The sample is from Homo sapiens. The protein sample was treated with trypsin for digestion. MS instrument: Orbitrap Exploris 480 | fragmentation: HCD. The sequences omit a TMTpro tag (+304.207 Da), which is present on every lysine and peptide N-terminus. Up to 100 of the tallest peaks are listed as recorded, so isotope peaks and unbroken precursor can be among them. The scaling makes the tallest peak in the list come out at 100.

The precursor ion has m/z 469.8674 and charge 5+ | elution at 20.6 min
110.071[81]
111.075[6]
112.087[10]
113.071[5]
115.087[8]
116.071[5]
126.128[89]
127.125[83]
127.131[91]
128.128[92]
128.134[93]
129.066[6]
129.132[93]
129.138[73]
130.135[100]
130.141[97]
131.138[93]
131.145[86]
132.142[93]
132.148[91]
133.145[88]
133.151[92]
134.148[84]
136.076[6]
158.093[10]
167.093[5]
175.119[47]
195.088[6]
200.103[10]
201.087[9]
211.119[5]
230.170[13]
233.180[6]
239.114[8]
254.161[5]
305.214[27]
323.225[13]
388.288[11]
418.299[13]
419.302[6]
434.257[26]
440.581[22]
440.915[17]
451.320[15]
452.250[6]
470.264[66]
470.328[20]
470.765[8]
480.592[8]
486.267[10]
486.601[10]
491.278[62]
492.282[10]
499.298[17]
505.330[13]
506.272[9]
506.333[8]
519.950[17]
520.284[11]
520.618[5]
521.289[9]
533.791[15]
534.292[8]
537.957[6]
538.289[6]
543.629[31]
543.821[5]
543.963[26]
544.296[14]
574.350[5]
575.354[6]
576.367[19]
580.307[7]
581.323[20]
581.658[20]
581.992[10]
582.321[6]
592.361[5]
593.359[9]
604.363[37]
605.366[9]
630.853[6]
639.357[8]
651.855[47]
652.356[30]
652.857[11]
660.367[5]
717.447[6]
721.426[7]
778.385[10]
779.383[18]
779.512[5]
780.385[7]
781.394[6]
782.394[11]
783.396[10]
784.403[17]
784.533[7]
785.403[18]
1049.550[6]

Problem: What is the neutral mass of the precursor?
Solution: By the relation M = (m/z − 1.00728) × 5, M is 2344.301 Da.

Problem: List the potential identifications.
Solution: EGLLATHPRPGQERPGVAR
ID confidence: confident, 99%
Other possibilities: nothing close

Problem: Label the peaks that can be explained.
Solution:
mz,ion
175.119,y1
499.298,y5
533.791,y10(2+)
660.367,y12(2+)
440.581,y12(3+)
486.267,y13(3+)
519.950,y14(3+)
543.629,y15(3+)
581.323,y16(3+)
434.257,b1
491.278,b2
604.363,b3
717.447,b4
158.093,y1-NH3
1049.550,y10-NH3
651.855,y12-NH3(2+)
576.367,a3
211.119,TH-CO internal
239.114,TH internal
254.161,PR internal
110.071,imm. H
112.087,imm. R-NH3
305.214,tag ion
126.128,tag reporter
127.125,tag reporter
127.131,tag reporter
128.128,tag reporter
128.134,tag reporter
129.132,tag reporter
129.138,tag reporter
130.135,tag reporter
130.141,tag reporter
131.138,tag reporter
131.145,tag reporter
132.142,tag reporter
132.148,tag reporter
133.145,tag reporter
133.151,tag reporter
134.148,tag reporter
111.075,imm. H+i
440.915,y12(3+)+i
486.601,y13(3+)+i
492.282,b2+i
520.284,y14(3+)+i
520.618,y14(3+)+2i
534.292,y10(2+)+i
543.963,y15(3+)+i
544.296,y15(3+)+2i
581.658,y16(3+)+i
581.992,y16(3+)+2i
582.321,y16(3+)+3i
605.366,b3+i
652.356,y12-NH3(2+)+i
652.857,y12-NH3(2+)+2i